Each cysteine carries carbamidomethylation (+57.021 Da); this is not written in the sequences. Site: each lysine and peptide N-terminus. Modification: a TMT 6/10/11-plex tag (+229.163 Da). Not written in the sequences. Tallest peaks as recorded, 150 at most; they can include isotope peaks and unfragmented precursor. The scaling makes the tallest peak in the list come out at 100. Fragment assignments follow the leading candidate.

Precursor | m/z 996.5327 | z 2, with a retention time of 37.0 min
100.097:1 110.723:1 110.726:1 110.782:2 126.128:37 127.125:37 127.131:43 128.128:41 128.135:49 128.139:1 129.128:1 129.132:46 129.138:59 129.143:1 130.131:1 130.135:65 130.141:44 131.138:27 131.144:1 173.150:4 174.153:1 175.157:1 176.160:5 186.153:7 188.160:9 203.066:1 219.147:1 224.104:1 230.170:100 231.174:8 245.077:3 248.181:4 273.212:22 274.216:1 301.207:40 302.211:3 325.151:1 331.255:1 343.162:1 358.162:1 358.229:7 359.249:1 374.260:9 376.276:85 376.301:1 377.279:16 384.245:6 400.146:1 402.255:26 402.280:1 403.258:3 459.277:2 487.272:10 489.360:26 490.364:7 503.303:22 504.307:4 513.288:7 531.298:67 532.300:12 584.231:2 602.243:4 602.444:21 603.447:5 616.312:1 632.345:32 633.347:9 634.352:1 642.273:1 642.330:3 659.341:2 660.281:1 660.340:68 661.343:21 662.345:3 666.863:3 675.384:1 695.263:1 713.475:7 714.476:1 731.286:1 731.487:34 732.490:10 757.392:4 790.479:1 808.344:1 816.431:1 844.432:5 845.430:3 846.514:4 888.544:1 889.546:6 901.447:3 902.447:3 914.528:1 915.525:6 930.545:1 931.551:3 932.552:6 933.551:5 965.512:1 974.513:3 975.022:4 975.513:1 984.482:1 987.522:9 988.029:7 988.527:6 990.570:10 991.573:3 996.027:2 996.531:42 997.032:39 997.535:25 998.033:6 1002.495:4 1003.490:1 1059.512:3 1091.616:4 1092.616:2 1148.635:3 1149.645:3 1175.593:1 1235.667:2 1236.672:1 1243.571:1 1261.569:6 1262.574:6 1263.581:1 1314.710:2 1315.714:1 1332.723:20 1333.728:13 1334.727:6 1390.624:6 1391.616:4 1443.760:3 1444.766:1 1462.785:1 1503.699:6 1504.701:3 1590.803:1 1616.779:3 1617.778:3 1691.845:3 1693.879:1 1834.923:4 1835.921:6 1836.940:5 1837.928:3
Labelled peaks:
126.13 reporter ion
127.13 reporter ion
127.13 reporter ion
128.13 reporter ion
128.14 reporter ion
128.14 reporter ion
129.13 reporter ion
129.13 reporter ion
129.14 reporter ion
129.14 reporter ion
130.13 reporter ion
130.14 reporter ion
130.14 reporter ion
131.14 reporter ion
131.14 reporter ion
203.07 int(SD)
230.17 cleaved tag
231.17 cleaved tag iso1
245.08 int(DE)
273.21 a1
274.22 a1 iso1
301.21 b1
302.21 b1 iso1
343.16 int(PSGT)
358.16 int(DEL)
359.25 y1-NH3
374.26 a2
376.28 y1
377.28 y1 iso1
384.25 b2-H2O
402.26 b2
403.26 b2 iso1
487.27 y7-NH3^2
489.36 y2
490.36 y2 iso1
503.30 a3
504.31 a3 iso1
513.29 b3-H2O
531.30 b3
532.30 b3 iso1
602.44 y3
603.45 y3 iso1
632.35 a4
633.35 a4 iso1
634.35 a4 iso2
642.33 b4-H2O
660.34 b4
661.34 b4 iso1
662.35 b4 iso2
666.86 y11^2
713.48 y4-H2O
714.48 y4-H2O iso1
731.49 y4
732.49 y4 iso1
757.39 b5
816.43 a6
844.43 b6
845.43 b6 iso1
846.51 y5
901.45 b7
902.45 b7 iso1
984.48 b8-H2O
987.52 parent-H2O^2
988.03 parent-H2O^2 iso1
988.53 parent-H2O^2 iso2
990.57 y7
991.57 y7 iso1
996.53 parent^2
997.03 parent^2 iso1
997.54 parent^2 iso2
998.03 parent^2 iso3
1002.50 b8
1003.49 b8 iso1
1059.51 b9
1091.62 y8
1092.62 y8 iso1
1148.64 y9
1149.65 y9 iso1
1235.67 y10
1236.67 y10 iso1
1243.57 b11-H2O
1261.57 b11
1262.57 b11 iso1
1263.58 b11 iso2
1314.71 y11-H2O
1315.71 y11-H2O iso1
1332.72 y11
1333.73 y11 iso1
1334.73 y11 iso2
1390.62 b12
1391.62 b12 iso1
1443.76 y12-H2O
1444.77 y12-H2O iso1
1503.70 b13
1504.70 b13 iso1
1590.80 y13
1616.78 b14
1617.78 b14 iso1
1691.85 y14
Likeliest peptide: ATEEPSGTGSDELIK
Est. probability: 0.99
Mods: only the fixed ones
Calculated mass: 1991.0465 Da
Error: +2.2 ppm
Intensity explained: 92%
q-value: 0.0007
Protein match: Caveolae-associated protein 1 (Cavin1, O54724)
Species: Mus musculus
Observed mass: 1991.051 Da

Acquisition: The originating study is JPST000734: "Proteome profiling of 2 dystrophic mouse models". Taxon: Mus musculus. Cleavage enzyme: trypsin. Precursors were fragmented using HCD; instrument: Q Exactive.